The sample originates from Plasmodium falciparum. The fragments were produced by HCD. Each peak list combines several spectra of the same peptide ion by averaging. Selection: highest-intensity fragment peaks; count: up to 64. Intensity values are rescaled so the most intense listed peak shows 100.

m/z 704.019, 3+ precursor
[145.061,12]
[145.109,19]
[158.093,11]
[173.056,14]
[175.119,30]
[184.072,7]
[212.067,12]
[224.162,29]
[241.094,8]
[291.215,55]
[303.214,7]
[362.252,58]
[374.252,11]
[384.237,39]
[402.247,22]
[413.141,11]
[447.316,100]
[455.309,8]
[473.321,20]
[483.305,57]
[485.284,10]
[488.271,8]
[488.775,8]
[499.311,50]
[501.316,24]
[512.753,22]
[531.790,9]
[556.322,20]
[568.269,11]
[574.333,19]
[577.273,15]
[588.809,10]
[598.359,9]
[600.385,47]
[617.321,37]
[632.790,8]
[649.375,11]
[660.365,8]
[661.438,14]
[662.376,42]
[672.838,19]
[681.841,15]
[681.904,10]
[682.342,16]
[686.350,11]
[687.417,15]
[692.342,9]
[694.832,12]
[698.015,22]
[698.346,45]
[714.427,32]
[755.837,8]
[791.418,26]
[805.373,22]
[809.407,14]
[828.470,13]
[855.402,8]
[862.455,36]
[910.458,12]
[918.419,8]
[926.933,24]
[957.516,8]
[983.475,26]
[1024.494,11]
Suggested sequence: [iTRAQ4plex]-LGSVVNNEENTC[Carbamidomethyl]SDK[iTRAQ4plex]R
Reliability: secure, 99%
Explained intensity: 53%; Bond coverage: 13 of 15; From protein: Aminopeptidase N (M1AAP, O96935); Protein positions: 129-144; Residues the ladder does not order: G2-S3, S13-D14
Annotation:
145.06  internal GS
145.11  tag ion
158.09  y1-NH3
175.12  y1
224.16  y2²⁺
374.25  a3
384.24  b3-H2O
402.25  b3
447.32  y2
473.32  a4
483.31  b4-H2O
501.32  b4
512.75  y7²⁺
568.27  y8-H2O²⁺
577.27  y8²⁺
600.39  b5
632.79  y9-H2O²⁺
649.38  y4
698.02  p-H2O³⁺
698.35  p-NH3³⁺
714.43  b6
755.84  y11²⁺
805.37  y12²⁺
809.41  y5
828.47  b7
910.46  y6
918.42  y15-NH3²⁺
926.93  y15²⁺
957.52  b8
1024.49  y7